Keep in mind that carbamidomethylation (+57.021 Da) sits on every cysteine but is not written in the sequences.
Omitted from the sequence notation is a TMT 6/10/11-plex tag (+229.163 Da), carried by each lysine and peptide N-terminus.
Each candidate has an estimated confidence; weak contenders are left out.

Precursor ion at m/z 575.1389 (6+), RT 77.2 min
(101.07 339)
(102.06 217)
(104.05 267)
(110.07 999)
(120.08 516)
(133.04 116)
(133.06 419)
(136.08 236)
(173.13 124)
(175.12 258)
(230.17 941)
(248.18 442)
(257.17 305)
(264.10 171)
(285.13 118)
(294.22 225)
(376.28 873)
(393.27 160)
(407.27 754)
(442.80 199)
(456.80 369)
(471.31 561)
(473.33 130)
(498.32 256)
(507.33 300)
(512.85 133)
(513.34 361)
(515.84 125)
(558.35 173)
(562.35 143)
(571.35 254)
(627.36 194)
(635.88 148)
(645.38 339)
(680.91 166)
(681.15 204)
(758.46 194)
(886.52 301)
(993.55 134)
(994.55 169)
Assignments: 376.28 is y1, 513.34 is y2, 257.17 is y2^2, 294.22 is b1^2, 407.27 is b3^2, 456.80 is b4^2, 507.33 is b5^2, 571.35 is b6^2, 635.88 is b7^2, 498.32 is b5-H2O^2, 562.35 is b6-H2O^2, 627.36 is b7-NH3^2, 285.13 is internal-FH, 101.07 is Q immonium, 102.06 is E immonium, 104.05 is M immonium, 110.07 is H immonium, 120.08 is F immonium, 133.04 is C(cam) immonium, 230.17 is whole tag
Match: KPEVTQEQMTVFHEALACM[Oxidation]DLHK
Posterior probability: 0.60
Next best: KPEVTQEQM[Oxidation]TVFHEALACMDLHK, probability 0.25
Observed mass: 3444.790 Da

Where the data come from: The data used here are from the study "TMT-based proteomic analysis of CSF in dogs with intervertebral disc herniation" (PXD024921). Species of origin: Canis lupus familiaris. Sample conditions: material: cerebrospinal fluid; multiplexed groups: intervertebral disc herniation and healthy control, with pooled internal standard. Digestion protease: trypsin. Instrument of acquisition: Q Exactive Plus.